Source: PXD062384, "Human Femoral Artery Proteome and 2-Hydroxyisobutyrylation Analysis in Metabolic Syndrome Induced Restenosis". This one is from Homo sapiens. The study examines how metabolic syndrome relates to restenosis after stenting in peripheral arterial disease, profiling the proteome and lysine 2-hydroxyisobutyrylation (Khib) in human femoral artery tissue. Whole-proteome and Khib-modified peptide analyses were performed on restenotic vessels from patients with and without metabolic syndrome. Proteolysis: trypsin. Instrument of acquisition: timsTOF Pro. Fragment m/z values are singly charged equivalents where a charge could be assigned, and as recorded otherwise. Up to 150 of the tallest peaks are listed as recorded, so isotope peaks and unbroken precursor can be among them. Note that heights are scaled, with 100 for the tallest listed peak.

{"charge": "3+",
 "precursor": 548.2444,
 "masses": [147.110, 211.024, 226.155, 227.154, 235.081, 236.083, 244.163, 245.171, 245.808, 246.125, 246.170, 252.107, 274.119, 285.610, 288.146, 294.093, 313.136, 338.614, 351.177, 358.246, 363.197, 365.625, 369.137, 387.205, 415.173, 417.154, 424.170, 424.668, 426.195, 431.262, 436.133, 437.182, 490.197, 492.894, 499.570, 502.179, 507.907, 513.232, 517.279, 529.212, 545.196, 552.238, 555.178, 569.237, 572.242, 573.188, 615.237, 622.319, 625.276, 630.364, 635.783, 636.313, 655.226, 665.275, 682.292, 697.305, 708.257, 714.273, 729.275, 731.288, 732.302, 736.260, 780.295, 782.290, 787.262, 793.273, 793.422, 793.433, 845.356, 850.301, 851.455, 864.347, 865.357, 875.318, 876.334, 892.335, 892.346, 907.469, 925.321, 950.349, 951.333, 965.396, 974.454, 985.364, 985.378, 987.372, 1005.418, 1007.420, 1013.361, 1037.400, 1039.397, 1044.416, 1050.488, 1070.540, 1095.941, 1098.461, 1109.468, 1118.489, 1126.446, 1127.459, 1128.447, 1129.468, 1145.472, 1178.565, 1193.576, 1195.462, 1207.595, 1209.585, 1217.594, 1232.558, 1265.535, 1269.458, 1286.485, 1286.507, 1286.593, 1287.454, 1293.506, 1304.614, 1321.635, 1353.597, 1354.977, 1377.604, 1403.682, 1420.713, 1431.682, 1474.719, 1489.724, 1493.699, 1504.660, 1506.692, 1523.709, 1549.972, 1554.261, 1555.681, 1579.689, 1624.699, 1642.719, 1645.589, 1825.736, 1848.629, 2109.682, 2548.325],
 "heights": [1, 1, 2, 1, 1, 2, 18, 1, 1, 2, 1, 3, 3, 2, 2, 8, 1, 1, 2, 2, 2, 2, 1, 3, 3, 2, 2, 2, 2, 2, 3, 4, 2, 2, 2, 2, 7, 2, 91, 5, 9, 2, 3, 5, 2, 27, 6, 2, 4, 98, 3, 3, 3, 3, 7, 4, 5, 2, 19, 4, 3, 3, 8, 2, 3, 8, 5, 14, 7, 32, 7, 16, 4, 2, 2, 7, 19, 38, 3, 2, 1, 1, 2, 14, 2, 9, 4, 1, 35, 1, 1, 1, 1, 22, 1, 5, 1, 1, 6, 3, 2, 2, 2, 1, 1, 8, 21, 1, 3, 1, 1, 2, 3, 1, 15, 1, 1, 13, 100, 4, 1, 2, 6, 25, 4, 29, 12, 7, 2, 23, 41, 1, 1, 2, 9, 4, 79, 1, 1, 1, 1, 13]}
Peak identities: y1 (147.11) | y2-H2O (226.16) | y2 (244.16) | int NH (252.11) | a2 (294.09) | int VNH (351.18) | int LC(+57.02)L (387.21) | int NHY (415.17) | b3 (436.13) | y4 (517.28) | a4 (545.20) | b4-H2O (555.18) | b4 (573.19) | y5 (630.36) | a5 (708.26) | b5 (736.26) | b6 (793.27) | y6 (793.43) | b7 (850.30) | y8 (907.47) | a8 (985.36) | b8 (1013.36) | y9 (1070.54) | b9 (1126.45) | b9 isotope (1127.46) | y10 (1207.60) | b10-NH3 (1269.46) | b10 (1286.49) | y11-NH3 (1304.61) | y11 (1321.64) | y12-NH3 (1403.68) | y12 (1420.71) | precursor (1642.72)
Peptide call: C(+119.00)VNHYGGYLC(+57.02)LPK
Confidence: 0.90
Mass error: +0.7 ppm
Explained intensity: 61%
Bond coverage: 12 of 12
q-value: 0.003